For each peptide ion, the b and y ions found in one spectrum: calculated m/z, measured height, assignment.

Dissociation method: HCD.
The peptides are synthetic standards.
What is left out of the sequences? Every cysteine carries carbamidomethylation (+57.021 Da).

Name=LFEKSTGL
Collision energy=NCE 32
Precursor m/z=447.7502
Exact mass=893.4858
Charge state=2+
> (132.102 m/z, 21) <y1>
> (189.123 m/z, 17) <y2>
> (261.160 m/z, 17) <b2>
> (290.171 m/z, 4) <y3>
> (377.203 m/z, 10) <y4>
> (390.202 m/z, 1) <b3>
> (391.208 m/z, 4) <y7^2>
> (505.298 m/z, 49) <y5>
> (605.329 m/z, 2) <b5>
> (634.341 m/z, 100) <y6>
> (763.398 m/z, 11) <b7>
> (781.409 m/z, 68) <y7>

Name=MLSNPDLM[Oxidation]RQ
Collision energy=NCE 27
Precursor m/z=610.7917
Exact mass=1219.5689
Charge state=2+
> (147.076 m/z, 7) <y1>
> (245.132 m/z, 39) <b2>
> (303.178 m/z, 5) <y2>
> (332.164 m/z, 11) <b3>
> (388.192 m/z, 34) <y6^2>
> (445.213 m/z, 8) <y7^2>
> (446.207 m/z, 8) <b4>
> (450.213 m/z, 7) <y3>
> (488.729 m/z, 5) <y8^2>
> (537.757 m/z, 1) <b9^2>
> (545.271 m/z, 6) <y9^2>
> (563.297 m/z, 10) <y4>
> (678.324 m/z, 7) <y5>
> (775.377 m/z, 100) <y6>
> (889.420 m/z, 21) <y7>
> (976.452 m/z, 70) <y8>
> (1074.507 m/z, 3) <b9>
> (1089.536 m/z, 5) <y9>

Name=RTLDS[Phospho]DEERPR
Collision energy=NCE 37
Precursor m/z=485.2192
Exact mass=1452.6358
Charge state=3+
> (136.589 m/z, 2) <y2^2>
> (175.119 m/z, 26) <y1>
> (214.640 m/z, 27) <y3^2>
> (258.156 m/z, 8) <b2>
> (272.172 m/z, 49) <y2>
> (279.161 m/z, 88) <y4^2>
> (343.683 m/z, 100) <y5^2>
> (371.240 m/z, 17) <b3>
> (401.196 m/z, 11) <y6^2>
> (428.273 m/z, 3) <y3>
> (484.695 m/z, 4) <y7^2>
> (486.267 m/z, 24) <b4>
> (557.315 m/z, 3) <y4>
> (686.358 m/z, 2) <y5>
> (768.292 m/z, 1) <b6>
> (801.385 m/z, 3) <y6>

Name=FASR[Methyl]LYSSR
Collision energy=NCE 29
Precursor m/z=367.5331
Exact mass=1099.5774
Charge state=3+
> (175.119 m/z, 8) <y1>
> (219.113 m/z, 3) <b2>
> (262.151 m/z, 2) <y2>
> (349.183 m/z, 7) <y3>
> (398.227 m/z, 2) <y6^2>
> (441.743 m/z, 52) <y7^2>
> (476.262 m/z, 1) <b4>
> (477.262 m/z, 100) <y8^2>
> (512.246 m/z, 10) <y4>
> (625.330 m/z, 14) <y5>
> (752.409 m/z, 1) <b6>

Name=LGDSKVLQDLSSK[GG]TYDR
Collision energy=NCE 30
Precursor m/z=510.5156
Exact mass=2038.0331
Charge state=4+
> (171.113 m/z, 20) <b2>
> (175.119 m/z, 21) <y1>
> (277.632 m/z, 2) <y4^2>
> (286.140 m/z, 4) <b3>
> (290.146 m/z, 13) <y2>
> (373.172 m/z, 2) <b4>
> (398.701 m/z, 11) <y5^2>
> (442.217 m/z, 19) <y6^2>
> (453.209 m/z, 46) <y3>
> (478.756 m/z, 12) <b9^2>
> (485.733 m/z, 21) <y7^2>
> (501.267 m/z, 5) <b5>
> (542.275 m/z, 12) <y8^2>
> (554.257 m/z, 100) <y4>
> (578.814 m/z, 4) <b11^2>
> (585.307 m/z, 12) <y14^3>
> (599.789 m/z, 4) <y9^2>
> (600.335 m/z, 19) <b6>
> (623.650 m/z, 25) <y15^3>
> (642.657 m/z, 42) <y16^3>
> (663.818 m/z, 7) <y10^2>
> (713.419 m/z, 9) <b7>
> (720.360 m/z, 9) <y11^2>
> (769.894 m/z, 6) <y12^2>
> (796.395 m/z, 17) <y5>
> (833.942 m/z, 2) <y13^2>
> (841.478 m/z, 2) <b8>
> (877.458 m/z, 3) <y14^2>
> (883.427 m/z, 33) <y6>
> (956.505 m/z, 20) <b9>
> (970.459 m/z, 49) <y7>
> (1069.589 m/z, 3) <b10>
> (1083.543 m/z, 4) <y8>
> (1198.570 m/z, 5) <y9>

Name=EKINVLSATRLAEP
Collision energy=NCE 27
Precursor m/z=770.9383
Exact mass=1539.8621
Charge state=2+
> (116.071 m/z, 11) <y1>
> (245.113 m/z, 4) <y2>
> (258.145 m/z, 9) <b2>
> (371.229 m/z, 20) <b3>
> (485.272 m/z, 4) <b4>
> (556.825 m/z, 2) <b10^2>
> (584.340 m/z, 13) <b5>
> (585.336 m/z, 5) <y5>
> (613.367 m/z, 5) <b11^2>
> (642.370 m/z, 1) <y12^2>
> (648.885 m/z, 14) <b12^2>
> (686.383 m/z, 7) <y6>
> (697.424 m/z, 9) <b6>
> (706.417 m/z, 5) <y13^2>
> (713.407 m/z, 100) <b13^2>
> (757.420 m/z, 11) <y7>
> (784.456 m/z, 3) <b7>
> (844.452 m/z, 30) <y8>
> (855.493 m/z, 2) <b8>
> (957.536 m/z, 46) <y9>
> (1056.605 m/z, 12) <y10>
> (1112.642 m/z, 2) <b10>
> (1170.648 m/z, 26) <y11>
> (1225.726 m/z, 2) <b11>
> (1283.732 m/z, 16) <y12>
> (1296.763 m/z, 8) <b12>
> (1425.806 m/z, 5) <b13>

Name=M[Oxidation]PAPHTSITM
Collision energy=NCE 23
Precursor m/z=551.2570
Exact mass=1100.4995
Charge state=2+
> (150.058 m/z, 39) <y1>
> (245.095 m/z, 16) <b2>
> (251.106 m/z, 96) <y2>
> (316.133 m/z, 12) <b3>
> (364.190 m/z, 4) <y3>
> (369.666 m/z, 11) <b7^2>
> (426.208 m/z, 26) <b8^2>
> (429.213 m/z, 1) <y8^2>
> (451.222 m/z, 1) <y4>
> (476.731 m/z, 100) <b9^2>
> (477.739 m/z, 3) <y9^2>
> (550.244 m/z, 6) <b5>
> (552.270 m/z, 3) <y5>
> (651.292 m/z, 6) <b6>
> (689.329 m/z, 2) <y6>
> (738.324 m/z, 13) <b7>
> (786.381 m/z, 22) <y7>
> (851.408 m/z, 76) <b8>
> (857.419 m/z, 10) <y8>
> (952.456 m/z, 37) <b9>
> (954.471 m/z, 10) <y9>

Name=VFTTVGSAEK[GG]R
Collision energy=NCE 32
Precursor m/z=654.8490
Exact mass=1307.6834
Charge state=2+
> (175.119 m/z, 7) <y1>
> (247.144 m/z, 25) <b2>
> (348.192 m/z, 6) <b3>
> (417.257 m/z, 9) <y2>
> (430.733 m/z, 3) <y7^2>
> (449.239 m/z, 7) <b4>
> (481.257 m/z, 3) <y8^2>
> (531.781 m/z, 3) <y9^2>
> (546.299 m/z, 6) <y3>
> (617.337 m/z, 8) <y4>
> (704.369 m/z, 18) <y5>
> (761.390 m/z, 100) <y6>
> (860.458 m/z, 43) <y7>
> (961.506 m/z, 30) <y8>
> (1062.554 m/z, 42) <y9>
> (1209.622 m/z, 3) <y10>

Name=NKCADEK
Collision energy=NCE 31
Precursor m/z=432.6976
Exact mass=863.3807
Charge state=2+
> (147.113 m/z, 42) <y1>
> (243.145 m/z, 17) <b2>
> (276.155 m/z, 88) <y2>
> (375.676 m/z, 30) <y6^2>
> (391.182 m/z, 13) <y3>
> (403.176 m/z, 18) <b3>
> (462.219 m/z, 20) <y4>
> (474.213 m/z, 3) <b4>
> (589.240 m/z, 31) <b5>
> (622.250 m/z, 100) <y5>
> (750.345 m/z, 13) <y6>

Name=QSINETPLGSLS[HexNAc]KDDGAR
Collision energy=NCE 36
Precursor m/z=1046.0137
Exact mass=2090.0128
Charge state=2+
> (175.119 m/z, 16) <y1>
> (216.098 m/z, 36) <b2>
> (303.178 m/z, 100) <y3>
> (329.182 m/z, 17) <b3>
> (418.204 m/z, 56) <y4>
> (533.231 m/z, 15) <y5>
> (661.326 m/z, 13) <y6>
> (673.315 m/z, 4) <b6>
> (951.438 m/z, 6) <y7>
> (1208.575 m/z, 16) <y10>
> (1418.712 m/z, 75) <y12>
> (1519.760 m/z, 15) <y13>